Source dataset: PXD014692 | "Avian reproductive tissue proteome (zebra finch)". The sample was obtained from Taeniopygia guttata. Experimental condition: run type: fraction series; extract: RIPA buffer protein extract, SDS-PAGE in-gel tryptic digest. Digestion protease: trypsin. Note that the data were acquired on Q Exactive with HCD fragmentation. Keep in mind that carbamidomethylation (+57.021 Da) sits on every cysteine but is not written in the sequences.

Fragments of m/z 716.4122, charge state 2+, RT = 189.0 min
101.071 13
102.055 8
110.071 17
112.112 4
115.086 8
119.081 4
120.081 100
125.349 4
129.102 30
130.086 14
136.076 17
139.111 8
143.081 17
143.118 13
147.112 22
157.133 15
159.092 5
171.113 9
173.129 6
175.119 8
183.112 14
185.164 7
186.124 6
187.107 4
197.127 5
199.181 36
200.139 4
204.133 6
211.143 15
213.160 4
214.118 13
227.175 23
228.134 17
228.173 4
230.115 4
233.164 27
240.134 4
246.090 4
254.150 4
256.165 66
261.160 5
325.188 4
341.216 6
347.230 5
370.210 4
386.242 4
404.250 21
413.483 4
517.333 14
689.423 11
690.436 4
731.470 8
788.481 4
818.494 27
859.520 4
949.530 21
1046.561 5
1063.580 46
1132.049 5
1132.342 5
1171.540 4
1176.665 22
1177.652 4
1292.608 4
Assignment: AAIINMSTILGSIK (prob. 0.99)
Modifications: none
Molecular formula: C63H114N16O19S
Calculated monoisotopic mass: 1430.8167 Da
Precursor mass error: -4.8 ppm
Backbone bonds with an ion: 10 of 13
Source protein: C-factor-like (LOC100223250, H0Z573)
Protein positions: 151-164
Organism: Taeniopygia guttata
Precursor neutral mass: 1430.810 Da
Order taken from the database: T8-I9, S12-I13
Fragment assignments:
101.071 13 ?
102.055 8 ?
110.071 17 ?
112.112 4 ?
115.086 8 a2
119.081 4 ?
120.081 100 ?
125.349 4 ?
129.102 30 y1-18
130.086 14 y1-17
136.076 17 ?
139.111 8 ?
143.081 17 b2
143.118 13 ?
147.112 22 y1
157.133 15 ?
159.092 5 ?
171.113 9 ?
173.129 6 ?
175.119 8 ?
183.112 14 ?
185.164 7 ?
186.124 6 ?
187.107 4 ?
197.127 5 ?
199.181 36 ?
200.139 4 ?
204.133 6 ?
211.143 15 ?
213.160 4 ?
214.118 13 ?
227.175 23 ?
228.134 17 ?
228.173 4 a3
230.115 4 ?
233.164 27 ?
240.134 4 ?
246.090 4 ?
254.150 4 ?
256.165 66 b3
261.160 5 ?
325.188 4 ?
341.216 6 internal IIN
347.230 5 y3
370.210 4 ?
386.242 4 y4-18
404.250 21 y4
413.483 4 ?
517.333 14 y5
689.423 11 ?
690.436 4 ?
731.470 8 y7
788.481 4 ?
818.494 27 y8
859.520 4 ?
949.530 21 y9
1046.561 5 y10-17
1063.580 46 y10
1132.049 5 ?
1132.342 5 ?
1171.540 4 ?
1176.665 22 y11
1177.652 4 ?
1292.608 4 ?